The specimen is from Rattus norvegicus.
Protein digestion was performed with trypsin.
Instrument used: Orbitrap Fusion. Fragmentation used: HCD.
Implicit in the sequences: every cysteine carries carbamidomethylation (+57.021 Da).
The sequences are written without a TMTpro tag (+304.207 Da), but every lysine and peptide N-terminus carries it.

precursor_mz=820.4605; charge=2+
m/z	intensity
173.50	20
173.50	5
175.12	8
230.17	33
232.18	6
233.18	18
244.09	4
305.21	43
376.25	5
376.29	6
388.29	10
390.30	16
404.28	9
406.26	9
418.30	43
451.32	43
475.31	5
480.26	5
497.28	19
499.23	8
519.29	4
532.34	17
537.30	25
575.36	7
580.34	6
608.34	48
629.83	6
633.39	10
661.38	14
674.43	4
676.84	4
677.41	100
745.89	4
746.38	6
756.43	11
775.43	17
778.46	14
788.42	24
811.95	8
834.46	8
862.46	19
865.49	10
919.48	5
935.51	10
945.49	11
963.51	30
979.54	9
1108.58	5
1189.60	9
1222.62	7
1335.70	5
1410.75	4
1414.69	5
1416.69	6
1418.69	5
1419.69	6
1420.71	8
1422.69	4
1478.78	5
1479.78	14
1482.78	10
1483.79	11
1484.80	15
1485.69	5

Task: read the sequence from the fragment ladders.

Neutral precursor mass: 1638.906 Da, from m/z 820.4605 at charge 2+.

y series, C-terminal end first, starting from the mass of water plus a proton (19.018):
y1 451.32: +432.30 = K(+304.21)
y3 677.41: +226.09 = a gap, perhaps E + P
y4 778.46: +101.05 = T
y5 865.49: +87.03 = S
y6 979.54: +114.05 = N
y7 1108.58: +129.04 = E
y8 1222.62: +114.04 = N
Between the last y ion and the whole peptide (MH+): 417.29 = L/I with the terminal +304.21

Here is the b series, read from the N-terminus and starting from a proton (1.007):
b1 418.30: +417.29 = L/I with the terminal +304.21
b2 532.34: +114.04 = N
b3 661.38: +129.04 = E
b4 775.43: +114.05 = N
b5 862.46: +87.03 = S
b6 963.51: +101.05 = T
b8 1189.60: +226.09 = a gap, perhaps E + P
Step from the last b ion to MH+ less water: 432.30 = K(+304.21)

Partial sequence: LNENST<226.09>K. L stands for leucine or isoleucine, which have the same mass.

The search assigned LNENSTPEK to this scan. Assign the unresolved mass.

The gap of 226.09 is PE, calculated 226.095.
Calculated mass 1638.907 Da; observed 1638.906 Da.

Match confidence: 99%
Peak annotations:
- internal NE, 244.09
- tag ion, 305.21
- a1, 390.30
- b1, 418.30
- y1, 451.32
- b2, 532.34
- a3, 633.39
- b3, 661.38
- y3, 677.41
- b4, 775.43
- y4, 778.46
- p-17(2+), 811.95
- a5, 834.46
- b5, 862.46
- y5, 865.49
- a6, 935.51
- b6-18, 945.49
- b6, 963.51
- y6, 979.54
- y7, 1108.58
- b8, 1189.60
- y8, 1222.62